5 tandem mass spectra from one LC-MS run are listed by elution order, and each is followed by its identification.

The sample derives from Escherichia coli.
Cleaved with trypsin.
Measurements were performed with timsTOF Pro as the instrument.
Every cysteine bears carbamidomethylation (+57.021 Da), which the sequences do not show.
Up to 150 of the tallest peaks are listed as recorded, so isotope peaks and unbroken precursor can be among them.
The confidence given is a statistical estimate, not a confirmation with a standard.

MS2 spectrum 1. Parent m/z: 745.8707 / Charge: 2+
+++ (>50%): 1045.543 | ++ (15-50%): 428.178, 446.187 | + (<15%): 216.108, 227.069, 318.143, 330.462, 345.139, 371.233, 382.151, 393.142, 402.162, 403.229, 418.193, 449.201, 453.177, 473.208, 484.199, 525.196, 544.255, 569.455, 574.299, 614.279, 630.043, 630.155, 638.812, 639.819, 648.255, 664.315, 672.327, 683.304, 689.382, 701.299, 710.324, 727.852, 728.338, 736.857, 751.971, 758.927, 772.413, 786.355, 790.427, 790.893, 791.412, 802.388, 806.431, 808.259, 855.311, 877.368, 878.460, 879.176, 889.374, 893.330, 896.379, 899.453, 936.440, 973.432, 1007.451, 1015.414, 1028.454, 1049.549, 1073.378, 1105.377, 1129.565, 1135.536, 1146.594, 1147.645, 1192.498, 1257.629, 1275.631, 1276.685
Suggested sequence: SQETPASTTEAQIK
Estimated confidence: strong
Cleavages seen: 6 of 13; Source protein: Lipophilic envelope-spanning tunnel protein B (letB, P76272); Precursor neutral mass: 1489.727 Da
Ions assigned:
y6: 689.382
y7: 790.427
y10: 1045.543
y11: 1146.594
y12: 1275.631
b3: 345.139
b4: 446.187
b6: 614.279
b7: 701.299
y3-NH3: 371.233
y7-H2O: 772.413
y11-NH3: 1129.565
y12-H2O: 1257.629
b4-H2O: 428.178
b7-H2O: 683.304
b10-NH3: 1015.414
a4: 418.193
precursor-H2O++: 736.857

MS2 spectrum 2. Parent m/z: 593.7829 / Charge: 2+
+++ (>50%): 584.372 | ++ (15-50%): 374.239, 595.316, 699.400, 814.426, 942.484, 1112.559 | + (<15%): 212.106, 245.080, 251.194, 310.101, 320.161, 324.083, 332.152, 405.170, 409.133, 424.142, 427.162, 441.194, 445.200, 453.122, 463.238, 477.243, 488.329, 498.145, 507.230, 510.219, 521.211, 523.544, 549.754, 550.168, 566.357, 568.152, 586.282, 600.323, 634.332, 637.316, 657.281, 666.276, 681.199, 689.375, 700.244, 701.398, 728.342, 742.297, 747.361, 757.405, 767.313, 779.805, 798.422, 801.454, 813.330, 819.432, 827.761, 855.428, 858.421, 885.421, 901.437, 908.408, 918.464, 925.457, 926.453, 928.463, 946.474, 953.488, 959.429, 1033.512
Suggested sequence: DEQDDPLNLK
Estimated confidence: very strong
Cleavages seen: 6 of 9; Source protein: Membrane-bound lytic murein transglycosylase B (mltB, P41052); Precursor neutral mass: 1185.551 Da
Ions assigned:
y3: 374.239
y5: 584.372
y6: 699.400
y7: 814.426
y8: 942.484
b2: 245.080
b6: 700.244
b7: 813.330
y8-NH3: 925.457
y8-NH3++: 463.238
int(DDPL): 441.194
y8-NH3 iso1: 926.453

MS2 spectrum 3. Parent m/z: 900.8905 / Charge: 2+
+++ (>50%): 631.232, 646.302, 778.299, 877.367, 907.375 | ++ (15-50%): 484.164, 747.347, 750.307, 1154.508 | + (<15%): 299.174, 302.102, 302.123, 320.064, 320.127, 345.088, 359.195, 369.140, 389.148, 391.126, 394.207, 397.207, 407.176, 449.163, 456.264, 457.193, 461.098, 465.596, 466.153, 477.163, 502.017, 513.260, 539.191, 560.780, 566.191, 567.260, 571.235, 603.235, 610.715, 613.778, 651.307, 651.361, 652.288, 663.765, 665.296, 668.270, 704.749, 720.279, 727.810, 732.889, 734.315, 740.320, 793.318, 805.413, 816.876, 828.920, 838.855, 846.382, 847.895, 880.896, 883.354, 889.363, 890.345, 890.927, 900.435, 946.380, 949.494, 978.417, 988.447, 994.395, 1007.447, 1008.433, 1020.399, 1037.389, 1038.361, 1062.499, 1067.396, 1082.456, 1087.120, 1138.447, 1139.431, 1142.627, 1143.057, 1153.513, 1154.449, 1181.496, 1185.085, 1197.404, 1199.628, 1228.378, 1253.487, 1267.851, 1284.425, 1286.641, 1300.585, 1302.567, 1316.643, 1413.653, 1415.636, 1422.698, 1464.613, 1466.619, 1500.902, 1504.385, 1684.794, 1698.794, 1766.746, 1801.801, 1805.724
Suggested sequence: QAEGDFFVCTPEEGSK
Estimated confidence: strong
Cleavages seen: 5 of 15; Source protein: Quinone-dependent D-lactate dehydrogenase (dld, P06149); Precursor neutral mass: 1799.766 Da
Ions assigned:
y6: 646.302
y7: 747.347
y8: 907.375
y10: 1153.513
y11: 1300.585
y8-H2O: 889.363
y8-NH3: 890.345
y9-H2O: 988.447
y13-H2O++: 727.810
b4-NH3: 369.140
b5-NH3: 484.164
b6-NH3: 631.232
b7-NH3: 778.299
b8-NH3: 877.367
b9-NH3: 1037.389
b10-NH3: 1138.447
int(FVC): 407.176
int(EGDF): 449.163
int(TPEE): 457.193

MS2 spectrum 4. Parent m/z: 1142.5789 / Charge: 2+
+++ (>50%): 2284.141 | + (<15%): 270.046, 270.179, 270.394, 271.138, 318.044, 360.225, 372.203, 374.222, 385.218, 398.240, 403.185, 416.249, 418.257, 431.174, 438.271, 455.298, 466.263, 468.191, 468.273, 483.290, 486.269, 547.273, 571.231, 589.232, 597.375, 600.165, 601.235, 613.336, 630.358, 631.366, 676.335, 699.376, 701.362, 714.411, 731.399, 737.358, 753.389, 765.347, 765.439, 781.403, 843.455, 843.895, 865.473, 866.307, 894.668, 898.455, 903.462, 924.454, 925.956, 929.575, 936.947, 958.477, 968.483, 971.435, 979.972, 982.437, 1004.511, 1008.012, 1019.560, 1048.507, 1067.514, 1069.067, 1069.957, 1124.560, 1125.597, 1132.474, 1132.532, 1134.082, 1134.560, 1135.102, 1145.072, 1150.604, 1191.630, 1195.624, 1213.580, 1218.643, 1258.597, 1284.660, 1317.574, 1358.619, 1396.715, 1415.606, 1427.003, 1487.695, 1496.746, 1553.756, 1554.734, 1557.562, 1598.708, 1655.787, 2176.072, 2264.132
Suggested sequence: NGVLVFTGDYFLDEQGLPTAK
Estimated confidence: very strong
Cleavages seen: 12 of 20; Source protein: Protein YciN (yciN, P0AB63); Precursor neutral mass: 2283.143 Da
Ions assigned:
y4: 416.249
y7: 714.411
y8: 843.455
y9: 958.477
y11: 1218.643
y13: 1496.746
y14: 1553.756
b3: 271.138
b5: 483.290
b6: 630.358
b7: 731.399
b9: 903.462
b11: 1213.580
y4-H2O: 398.240
b5-NH3: 466.263
b6-NH3: 613.336
b10-H2O: 1048.507
a5: 455.298
precursor: 2284.141
int(GVL): 270.179
int(LVF): 360.225

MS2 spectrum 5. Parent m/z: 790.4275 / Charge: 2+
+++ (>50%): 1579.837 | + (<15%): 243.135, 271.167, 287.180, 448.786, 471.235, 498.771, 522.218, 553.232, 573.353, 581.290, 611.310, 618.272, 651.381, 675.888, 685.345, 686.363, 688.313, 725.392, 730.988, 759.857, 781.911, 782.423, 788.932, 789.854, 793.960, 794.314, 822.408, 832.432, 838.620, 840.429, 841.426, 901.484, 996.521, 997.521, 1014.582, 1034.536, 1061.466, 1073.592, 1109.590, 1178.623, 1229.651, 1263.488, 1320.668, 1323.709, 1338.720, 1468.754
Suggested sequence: ELVELFFEEIRR
Estimated confidence: strong
Cleavages seen: 4 of 11; Source protein: Integration host factor subunit alpha (ihfA, P0A6X9); Precursor neutral mass: 1578.840 Da
Ions assigned:
y4: 573.353
y7: 996.521
y7++: 498.771
y8: 1109.590
b2: 243.135
y6-NH3: 832.432
y9-NH3++: 611.310
y10-NH3: 1320.668
precursor-NH3++: 781.911